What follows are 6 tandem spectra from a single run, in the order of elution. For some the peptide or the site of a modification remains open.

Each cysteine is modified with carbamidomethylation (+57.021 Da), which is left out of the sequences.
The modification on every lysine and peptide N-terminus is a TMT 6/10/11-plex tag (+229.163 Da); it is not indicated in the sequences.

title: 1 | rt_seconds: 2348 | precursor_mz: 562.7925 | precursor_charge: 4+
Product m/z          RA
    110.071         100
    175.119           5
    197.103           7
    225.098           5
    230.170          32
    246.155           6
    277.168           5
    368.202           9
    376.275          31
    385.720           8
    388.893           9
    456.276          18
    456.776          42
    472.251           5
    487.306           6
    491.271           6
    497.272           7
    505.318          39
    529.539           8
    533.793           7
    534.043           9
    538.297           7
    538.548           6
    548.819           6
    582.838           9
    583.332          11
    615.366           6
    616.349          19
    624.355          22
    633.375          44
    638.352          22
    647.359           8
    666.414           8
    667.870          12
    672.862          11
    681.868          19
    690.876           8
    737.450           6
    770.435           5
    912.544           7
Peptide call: SRPLATGPSS[Phospho]QSHQEK [probable]; alternatively SRPLATGPS[Phospho]SQSHQEK [outside chance]
Molecular formula: C86[13C]8H157N26[15N]2O33P
Taxon: Homo sapiens
Measured neutral mass: 2247.141 Da
Fragment matches (best match):
- imm(H), 110.071
- internal SH-CO, 197.103
- internal SH, 225.098
- tag ion, 230.170
- b3-NH3²⁺, 277.168
- y1, 376.275
- y4²⁺, 385.720
- b2-NH3, 456.276
- b7²⁺, 456.776
- y2-H2O, 487.306
- y2, 505.318
- p-H3PO4⁴⁺, 538.297
- p-H3PO4⁴⁺ iso1, 538.548
- b9²⁺, 548.819
- b10-H3PO4²⁺, 583.332
- y3-H2O, 615.366
- y3-NH3, 616.349
- y3, 633.375
- b11-H3PO4²⁺, 647.359
- b4-NH3, 666.414
- b12-H3PO4²⁺, 690.876
- b5-NH3, 737.450
- y4, 770.435
- b7, 912.544

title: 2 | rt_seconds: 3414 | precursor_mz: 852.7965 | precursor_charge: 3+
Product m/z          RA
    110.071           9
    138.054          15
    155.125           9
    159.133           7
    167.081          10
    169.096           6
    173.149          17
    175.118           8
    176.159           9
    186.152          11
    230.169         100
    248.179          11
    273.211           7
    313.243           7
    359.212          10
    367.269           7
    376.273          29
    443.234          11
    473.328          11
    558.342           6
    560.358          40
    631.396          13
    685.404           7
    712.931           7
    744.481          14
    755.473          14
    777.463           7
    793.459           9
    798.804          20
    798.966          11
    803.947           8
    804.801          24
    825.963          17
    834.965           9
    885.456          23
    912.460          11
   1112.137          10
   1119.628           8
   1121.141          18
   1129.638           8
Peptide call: ETERAS[Phospho]PIKM[Oxidation]DLAPSK [favoured]; alternatively ET[Phospho]ERASPIKM[Oxidation]DLAPSK [outside chance]
Taxon: Homo sapiens
Measured neutral mass: 2555.368 Da
Fragment matches (best match):
- tag ion, 230.169
- b1, 359.212
- y1, 376.273
- b6-H3PO4²⁺, 443.234
- y3, 560.358
- y4, 631.396
- y5, 744.481
- b6-H3PO4, 885.456

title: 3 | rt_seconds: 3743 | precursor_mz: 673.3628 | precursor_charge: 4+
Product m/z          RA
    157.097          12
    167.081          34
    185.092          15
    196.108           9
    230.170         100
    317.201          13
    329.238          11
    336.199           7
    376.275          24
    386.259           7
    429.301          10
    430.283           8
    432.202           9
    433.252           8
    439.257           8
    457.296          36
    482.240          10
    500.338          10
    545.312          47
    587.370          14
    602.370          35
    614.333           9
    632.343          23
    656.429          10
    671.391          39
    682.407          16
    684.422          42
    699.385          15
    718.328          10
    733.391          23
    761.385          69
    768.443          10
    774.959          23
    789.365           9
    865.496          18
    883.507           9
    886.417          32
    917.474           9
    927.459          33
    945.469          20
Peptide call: SLDSEPSVPSAAKPPS[Phospho]PEK [secure]
Molecular formula: C107[13C]12H196N24[15N]3O40P
Taxon: Homo sapiens
Measured neutral mass: 2689.422 Da
Fragment matches:
- internal PS-CO, 157.097
- internal PS-H2O, 167.081
- internal PS, 185.092
- tag ion, 230.170
- b1, 317.201
- y4-H3PO4²⁺, 336.199
- y1, 376.275
- internal AK, 429.301
- b2, 430.283
- y6-H3PO4²⁺, 433.252
- y6²⁺, 482.240
- internal AAK, 500.338
- b3, 545.312
- internal SAAK, 587.370
- y3, 602.370
- b4-H2O, 614.333
- b4, 632.343
- y4-H3PO4, 671.391
- internal PSAAK, 684.422
- a5, 733.391
- b5, 761.385
- y5-H3PO4, 768.443
- y11-H3PO4²⁺, 774.959
- y6-H3PO4, 865.496
- a7, 917.474
- b7-H2O, 927.459
- b7, 945.469

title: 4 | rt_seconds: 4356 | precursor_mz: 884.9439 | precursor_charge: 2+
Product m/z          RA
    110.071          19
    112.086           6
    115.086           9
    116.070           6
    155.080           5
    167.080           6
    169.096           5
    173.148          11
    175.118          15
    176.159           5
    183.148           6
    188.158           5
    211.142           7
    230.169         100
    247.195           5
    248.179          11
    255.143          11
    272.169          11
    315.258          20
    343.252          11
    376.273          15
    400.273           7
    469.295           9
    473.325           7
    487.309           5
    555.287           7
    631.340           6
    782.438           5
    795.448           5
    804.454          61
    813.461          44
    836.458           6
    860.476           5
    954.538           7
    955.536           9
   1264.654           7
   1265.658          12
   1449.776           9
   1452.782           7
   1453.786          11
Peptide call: IGS[Phospho]M[Oxidation]TGAEQALLPR [uncertain]; alternatively IGSM[Oxidation]T[Phospho]GAEQALLPR [uncertain]
Taxon: Homo sapiens
Measured neutral mass: 1767.873 Da
Fragment matches (best match):
- imm(R-NH3), 112.086
- y1, 175.118
- tag ion, 230.169
- y2-NH3, 255.143
- y2, 272.169
- a1, 315.258
- b1, 343.252
- b2, 400.273
- b3-H3PO4, 469.295
- y9, 954.538

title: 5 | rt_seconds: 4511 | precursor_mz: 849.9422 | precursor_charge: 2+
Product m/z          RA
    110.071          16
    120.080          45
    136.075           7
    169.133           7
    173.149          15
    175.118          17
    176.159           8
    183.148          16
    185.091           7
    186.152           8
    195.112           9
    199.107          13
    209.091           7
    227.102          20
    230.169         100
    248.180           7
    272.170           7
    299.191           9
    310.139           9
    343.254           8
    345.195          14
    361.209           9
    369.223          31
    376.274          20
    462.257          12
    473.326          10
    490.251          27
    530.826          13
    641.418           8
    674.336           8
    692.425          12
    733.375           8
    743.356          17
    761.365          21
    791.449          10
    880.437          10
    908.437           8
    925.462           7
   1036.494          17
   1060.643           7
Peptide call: SISLY[Phospho]YTGEK [outside chance]; alternatively SISLYY[Phospho]TGEK [outside chance]; alternatively S[Phospho]ISLYYTGEK [outside chance]
Measured neutral mass: 1697.870 Da
Fragment matches (best match):
- imm(Y), 136.075
- tag ion, 230.169
- y1, 376.274
- b6, 1036.494

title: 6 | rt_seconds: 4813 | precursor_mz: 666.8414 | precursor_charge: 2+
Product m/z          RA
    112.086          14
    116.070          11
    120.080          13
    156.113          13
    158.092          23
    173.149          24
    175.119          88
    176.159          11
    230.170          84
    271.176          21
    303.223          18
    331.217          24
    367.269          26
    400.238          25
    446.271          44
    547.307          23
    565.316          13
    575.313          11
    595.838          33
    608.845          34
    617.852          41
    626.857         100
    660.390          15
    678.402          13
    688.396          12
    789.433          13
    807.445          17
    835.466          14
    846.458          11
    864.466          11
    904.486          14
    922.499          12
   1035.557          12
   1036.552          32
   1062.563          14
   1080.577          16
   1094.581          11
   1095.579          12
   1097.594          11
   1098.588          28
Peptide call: TS[Phospho]FLEGTLR [probable]
Molecular formula: C53[13C]4H95N13[15N]O20P
Taxon: Homo sapiens
Measured neutral mass: 1331.668 Da
Fragment matches:
- imm(R-NH3), 112.086
- imm(F), 120.080
- y1-NH3, 158.092
- y1, 175.119
- tag ion, 230.170
- y2-NH3, 271.176
- a1, 303.223
- b1, 331.217
- b2-H3PO4, 400.238
- y4, 446.271
- b3-H3PO4, 547.307
- y5, 575.313
- p-H3PO4²⁺, 617.852
- b4-H3PO4, 660.390
- y6, 688.396
- b5-H3PO4, 789.433
- y7, 835.466
- b6-H3PO4, 846.458
- y8-H3PO4, 904.486

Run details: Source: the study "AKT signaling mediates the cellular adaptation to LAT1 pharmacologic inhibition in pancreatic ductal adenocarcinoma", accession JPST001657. In terms of species, the sample is from Homo sapiens. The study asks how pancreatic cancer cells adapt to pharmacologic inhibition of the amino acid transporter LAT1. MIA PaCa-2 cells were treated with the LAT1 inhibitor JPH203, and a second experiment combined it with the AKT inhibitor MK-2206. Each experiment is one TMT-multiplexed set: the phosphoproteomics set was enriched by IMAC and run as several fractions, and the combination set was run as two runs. Proteins were proteolysed with trypsin. Run on Q Exactive.